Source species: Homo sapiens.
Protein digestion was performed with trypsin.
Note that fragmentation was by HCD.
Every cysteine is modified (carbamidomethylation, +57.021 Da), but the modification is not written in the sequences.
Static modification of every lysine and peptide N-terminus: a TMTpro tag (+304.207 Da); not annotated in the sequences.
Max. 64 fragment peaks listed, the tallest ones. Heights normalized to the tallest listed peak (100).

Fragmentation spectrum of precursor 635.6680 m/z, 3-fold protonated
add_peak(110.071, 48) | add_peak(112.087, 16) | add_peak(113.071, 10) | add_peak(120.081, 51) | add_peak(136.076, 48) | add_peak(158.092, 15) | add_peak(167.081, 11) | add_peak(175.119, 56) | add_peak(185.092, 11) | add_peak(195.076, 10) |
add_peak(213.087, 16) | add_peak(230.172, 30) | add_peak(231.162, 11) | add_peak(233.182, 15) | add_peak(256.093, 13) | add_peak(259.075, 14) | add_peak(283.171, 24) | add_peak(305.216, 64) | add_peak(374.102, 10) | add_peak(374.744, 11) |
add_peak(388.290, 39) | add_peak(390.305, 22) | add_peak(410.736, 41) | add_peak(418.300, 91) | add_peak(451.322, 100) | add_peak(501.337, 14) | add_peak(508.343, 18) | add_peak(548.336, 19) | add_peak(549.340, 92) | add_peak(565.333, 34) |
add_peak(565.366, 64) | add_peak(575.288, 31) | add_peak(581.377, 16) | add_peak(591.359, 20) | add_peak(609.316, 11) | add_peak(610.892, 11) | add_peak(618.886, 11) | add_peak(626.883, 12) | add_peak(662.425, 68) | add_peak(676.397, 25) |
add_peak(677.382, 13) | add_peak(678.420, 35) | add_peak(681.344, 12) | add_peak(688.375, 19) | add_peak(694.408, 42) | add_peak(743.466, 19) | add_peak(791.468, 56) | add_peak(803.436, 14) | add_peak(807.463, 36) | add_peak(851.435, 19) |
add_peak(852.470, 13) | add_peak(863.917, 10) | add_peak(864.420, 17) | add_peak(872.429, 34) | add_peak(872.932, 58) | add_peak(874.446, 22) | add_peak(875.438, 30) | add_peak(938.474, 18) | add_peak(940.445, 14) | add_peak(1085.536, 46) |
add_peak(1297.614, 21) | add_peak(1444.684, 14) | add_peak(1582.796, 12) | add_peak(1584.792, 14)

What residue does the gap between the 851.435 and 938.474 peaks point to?
The match is serine (S): gap 87.039, residue mass 87.032.

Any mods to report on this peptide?
Modifications to report: none.

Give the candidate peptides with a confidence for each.
RFPDFSYITQNGR [98%]

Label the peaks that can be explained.
175.119 y1
575.288 y5
688.375 y6
851.435 y7
938.474 y8
1085.536 y9
1297.614 y11
1444.684 y12
231.162 b1(2+)
410.736 b4(2+)
609.316 b7(2+)
158.092 y1-NH3
591.359 b2-NH3
803.436 b4-NH3
112.087 immonium R-NH3
120.081 immonium F
136.076 immonium Y
305.216 cleaved tag
Further peaks fit a co-eluting peptide: LM[Oxidation]IEMDGTENK (3+), giving y1 451.322, b2 565.333, y2 565.366, b3 678.420, y3 694.408, b4 807.463, y5 852.470